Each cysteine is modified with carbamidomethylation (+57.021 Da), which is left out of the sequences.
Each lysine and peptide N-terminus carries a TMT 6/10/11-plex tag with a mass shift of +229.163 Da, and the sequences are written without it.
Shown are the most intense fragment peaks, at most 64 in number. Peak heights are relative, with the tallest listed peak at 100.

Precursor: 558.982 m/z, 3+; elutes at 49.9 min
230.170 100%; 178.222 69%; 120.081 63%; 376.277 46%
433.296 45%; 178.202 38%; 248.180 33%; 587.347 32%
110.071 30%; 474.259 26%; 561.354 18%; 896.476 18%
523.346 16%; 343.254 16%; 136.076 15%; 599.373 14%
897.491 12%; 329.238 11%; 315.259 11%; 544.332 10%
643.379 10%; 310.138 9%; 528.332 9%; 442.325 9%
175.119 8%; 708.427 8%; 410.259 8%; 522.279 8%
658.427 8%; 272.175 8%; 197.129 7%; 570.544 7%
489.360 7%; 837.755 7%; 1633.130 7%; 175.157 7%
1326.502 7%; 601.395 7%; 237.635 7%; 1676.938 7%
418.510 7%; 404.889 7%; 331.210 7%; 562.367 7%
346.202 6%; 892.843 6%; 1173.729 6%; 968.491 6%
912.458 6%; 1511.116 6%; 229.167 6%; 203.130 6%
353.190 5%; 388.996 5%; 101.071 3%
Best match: PM[Oxidation]LPPDAFQGK, very likely
Chemical formula: C71[13C]8H125N15[15N]2O20S; Monoisotopic mass: 1673.9217 Da; Intensity explained: 47%; Order taken from the database: P1-M2, P4-D6
Ions assigned: immonium Q = 101.071, immonium F = 120.081, cleaved tag = 230.170, int PPD = 310.138, y4-NH3^2+ = 346.202, y1 = 376.277, b2-CH4SO = 410.259, y2 = 433.296, b2 = 474.259, b3-CH4SO = 523.346, y3-NH3 = 544.332, y3 = 561.354, b3 = 587.347, y4 = 708.427, b6 = 896.476

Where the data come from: The sample was obtained from Mus musculus. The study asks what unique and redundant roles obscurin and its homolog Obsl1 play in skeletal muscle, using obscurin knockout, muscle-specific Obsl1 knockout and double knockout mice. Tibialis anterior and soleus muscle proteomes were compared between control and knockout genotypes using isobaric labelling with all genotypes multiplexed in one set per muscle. Conditions of this sample: run type: fraction series; material: soleus muscle. The proteins underwent trypsin digestion. The instrument was LTQ Orbitrap Elite, and the fragmentation method was HCD.